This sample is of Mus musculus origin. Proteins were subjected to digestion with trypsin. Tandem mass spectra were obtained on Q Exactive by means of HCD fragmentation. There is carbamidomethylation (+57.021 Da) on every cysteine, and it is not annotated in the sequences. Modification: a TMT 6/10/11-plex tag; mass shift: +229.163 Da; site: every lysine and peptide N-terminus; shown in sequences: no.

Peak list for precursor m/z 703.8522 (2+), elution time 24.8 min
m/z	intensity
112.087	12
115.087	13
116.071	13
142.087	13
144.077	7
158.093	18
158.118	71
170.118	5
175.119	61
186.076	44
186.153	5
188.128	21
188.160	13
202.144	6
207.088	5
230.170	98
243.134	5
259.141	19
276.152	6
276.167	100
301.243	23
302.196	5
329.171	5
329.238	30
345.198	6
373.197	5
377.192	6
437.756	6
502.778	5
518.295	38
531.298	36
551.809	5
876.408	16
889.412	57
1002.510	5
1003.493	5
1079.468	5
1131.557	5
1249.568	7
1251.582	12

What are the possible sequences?
1) VSDNEDLETR (0.99)

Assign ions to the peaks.
* 112.087 = immonium R-NH3
* 158.093 = y1-NH3
* 175.119 = y1
* 230.170 = tag ion
* 243.134 = internal LE
* 259.141 = y2-NH3
* 276.167 = y2
* 301.243 = a1
* 329.238 = b1
* 518.295 = y4
* 531.298 = b3
* 876.408 = y7
* 889.412 = b6

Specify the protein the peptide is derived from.
Cardiomyopathy-associated protein 5 (Cmya5, Q70KF4), residues 1993 to 2002.

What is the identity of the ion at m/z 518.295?
m/z 518.295 corresponds to y4, i.e. the last 4 residues (LETR), charge 1+.

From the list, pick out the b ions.
b1, b3 and b6.